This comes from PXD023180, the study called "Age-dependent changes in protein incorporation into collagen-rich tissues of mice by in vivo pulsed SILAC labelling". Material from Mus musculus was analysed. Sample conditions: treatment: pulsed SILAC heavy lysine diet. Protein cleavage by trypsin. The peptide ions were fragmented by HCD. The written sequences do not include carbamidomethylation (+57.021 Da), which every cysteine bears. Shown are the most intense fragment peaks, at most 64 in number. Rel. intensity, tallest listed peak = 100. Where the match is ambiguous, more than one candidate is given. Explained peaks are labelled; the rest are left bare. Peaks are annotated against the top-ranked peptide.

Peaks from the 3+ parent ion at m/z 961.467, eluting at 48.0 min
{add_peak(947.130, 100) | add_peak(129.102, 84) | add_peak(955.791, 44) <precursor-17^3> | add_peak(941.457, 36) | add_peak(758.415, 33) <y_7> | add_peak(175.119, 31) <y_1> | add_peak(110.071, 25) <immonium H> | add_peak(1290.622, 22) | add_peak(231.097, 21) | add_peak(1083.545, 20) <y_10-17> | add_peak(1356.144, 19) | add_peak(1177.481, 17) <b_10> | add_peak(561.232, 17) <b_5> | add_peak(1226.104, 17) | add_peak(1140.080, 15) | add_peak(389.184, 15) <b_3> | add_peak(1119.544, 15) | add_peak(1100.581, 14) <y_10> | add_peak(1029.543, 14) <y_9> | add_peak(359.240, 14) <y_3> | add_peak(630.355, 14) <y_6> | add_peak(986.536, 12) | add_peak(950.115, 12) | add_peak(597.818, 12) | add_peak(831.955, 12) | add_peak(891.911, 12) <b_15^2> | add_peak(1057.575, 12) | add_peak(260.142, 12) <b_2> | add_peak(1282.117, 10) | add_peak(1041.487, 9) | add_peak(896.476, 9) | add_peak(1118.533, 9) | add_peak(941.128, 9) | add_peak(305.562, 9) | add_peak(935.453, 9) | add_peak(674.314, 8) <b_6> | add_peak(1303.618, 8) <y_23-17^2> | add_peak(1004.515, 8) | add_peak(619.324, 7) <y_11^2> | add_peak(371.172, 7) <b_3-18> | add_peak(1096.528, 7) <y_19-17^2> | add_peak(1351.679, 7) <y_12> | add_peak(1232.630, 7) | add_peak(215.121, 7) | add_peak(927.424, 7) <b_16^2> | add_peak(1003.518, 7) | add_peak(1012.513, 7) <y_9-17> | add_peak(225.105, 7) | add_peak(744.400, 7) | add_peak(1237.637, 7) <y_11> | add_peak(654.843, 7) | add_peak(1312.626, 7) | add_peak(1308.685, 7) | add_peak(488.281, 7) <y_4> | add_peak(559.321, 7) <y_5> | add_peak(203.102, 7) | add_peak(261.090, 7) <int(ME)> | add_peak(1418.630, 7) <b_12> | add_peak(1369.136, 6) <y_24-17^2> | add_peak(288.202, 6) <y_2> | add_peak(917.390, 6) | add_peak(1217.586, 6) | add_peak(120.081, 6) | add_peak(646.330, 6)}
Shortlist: {"KMEGDLNEMEIQLNHANR[+0.9840]QAAEAIR": "fairly confident"}
Modifications: citrullination on R18; Formula: C118H196N38O42S2; Intensity explained: 41%; Protein: Myosin-4 (Myh4, Q5SX39); Protein positions: 1621-1645